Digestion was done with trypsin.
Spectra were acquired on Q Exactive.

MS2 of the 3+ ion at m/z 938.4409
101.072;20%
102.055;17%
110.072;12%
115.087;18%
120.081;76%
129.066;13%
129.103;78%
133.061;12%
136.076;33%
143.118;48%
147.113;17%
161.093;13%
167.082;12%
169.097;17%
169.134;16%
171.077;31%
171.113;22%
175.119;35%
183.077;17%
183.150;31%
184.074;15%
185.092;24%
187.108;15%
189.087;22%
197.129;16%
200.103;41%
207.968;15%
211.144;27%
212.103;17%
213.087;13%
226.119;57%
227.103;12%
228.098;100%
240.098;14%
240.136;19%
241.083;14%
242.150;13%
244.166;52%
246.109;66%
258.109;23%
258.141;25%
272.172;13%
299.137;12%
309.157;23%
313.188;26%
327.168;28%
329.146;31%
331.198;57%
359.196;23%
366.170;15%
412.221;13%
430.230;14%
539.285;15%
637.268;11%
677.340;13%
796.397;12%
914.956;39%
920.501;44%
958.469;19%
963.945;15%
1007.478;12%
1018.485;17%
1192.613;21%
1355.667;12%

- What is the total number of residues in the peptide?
  25 residues in total.

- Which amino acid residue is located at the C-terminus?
  The residue is lysine (K).

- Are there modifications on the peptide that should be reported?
  Yes. To be listed: phosphorylation on S23.

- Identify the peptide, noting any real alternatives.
  1. TSGIAQEISPQTFYSNAPQRPES(+79.97)PK (99%)

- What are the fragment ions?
  imm(Q) at 101.07 | imm(E) at 102.06 | imm(F) at 120.08 | y1-H2O at 129.10 | imm(Y) at 136.08 | internal GI-CO at 143.12 | y1 at 147.11 | a2 at 161.09 | internal SP-H2O at 167.08 | internal AP at 169.10 | b2-H2O at 171.08 | internal GI at 171.11 | internal SP at 185.09 | b2 at 189.09 | internal AQ at 200.10 | internal PQ at 226.12 | internal PE at 227.10 | b3-H2O at 228.10 | internal QE-H2O at 240.10 | internal GIA at 242.15 | y2 at 244.17 | b3 at 246.11 | internal QE at 258.11 | internal PQT-H2O at 309.16 | y3-H3PO4 at 313.19 | internal PQT at 327.17 | internal AQE at 329.15 | a4 at 331.20 | b4 at 359.20 | b5-H2O at 412.22 | b5 at 430.23 | y5-H3PO4 at 539.29 | y5 at 637.27 | y16-H3PO4++ at 914.96 | y8-H3PO4 at 920.50 | y17-H3PO4++ at 958.47 | y16++ at 963.95 | y8 at 1018.49 | y11-H3PO4 at 1192.61 | y12-H3PO4 at 1355.67